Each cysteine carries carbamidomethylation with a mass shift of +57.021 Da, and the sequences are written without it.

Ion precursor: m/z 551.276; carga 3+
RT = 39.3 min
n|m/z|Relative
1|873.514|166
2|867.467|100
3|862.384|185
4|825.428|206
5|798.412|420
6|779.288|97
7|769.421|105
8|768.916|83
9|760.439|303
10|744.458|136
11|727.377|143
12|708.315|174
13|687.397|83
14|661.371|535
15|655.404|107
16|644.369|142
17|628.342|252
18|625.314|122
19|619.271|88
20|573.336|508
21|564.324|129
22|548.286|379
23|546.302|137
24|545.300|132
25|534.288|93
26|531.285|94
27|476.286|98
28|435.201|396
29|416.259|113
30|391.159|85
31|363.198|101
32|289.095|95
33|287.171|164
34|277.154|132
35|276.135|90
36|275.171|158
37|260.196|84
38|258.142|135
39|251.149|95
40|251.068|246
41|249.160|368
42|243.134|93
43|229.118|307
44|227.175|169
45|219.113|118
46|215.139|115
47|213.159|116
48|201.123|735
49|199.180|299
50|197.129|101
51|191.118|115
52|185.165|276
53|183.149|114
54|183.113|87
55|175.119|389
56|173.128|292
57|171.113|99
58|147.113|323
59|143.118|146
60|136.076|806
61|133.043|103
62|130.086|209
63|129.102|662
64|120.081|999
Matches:
1. VEFQDCLVLLCQK	0.99
Chemical formula: C72H118N18O22S2 | Theoretical neutral mass: 1650.8110 Da | Explained intensity: 40% | Observed mass: 1650.806 Da
Peak labels: 120.081 = imm. F, 201.123 = a2, 129.102 = y1-H2O, 661.371 = y5, 435.201 = y3, 548.286 = y4, 147.113 = y1, 229.118 = b2, 760.439 = y6, 130.086 = y1-NH3, 873.514 = y7, 275.171 = y2, 258.142 = y2-NH3, 133.043 = imm. C(cam), 619.271 = b5, 391.159 = internal FQD

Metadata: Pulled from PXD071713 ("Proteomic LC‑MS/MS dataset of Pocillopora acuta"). The biological material was derived from Pocillopora acuta. Conditions of this sample: material: whole larvae (pool of 10); time: planula larva. Proteins were digested with trypsin. The instrument was Q Exactive HF, and the fragmentation method was HCD.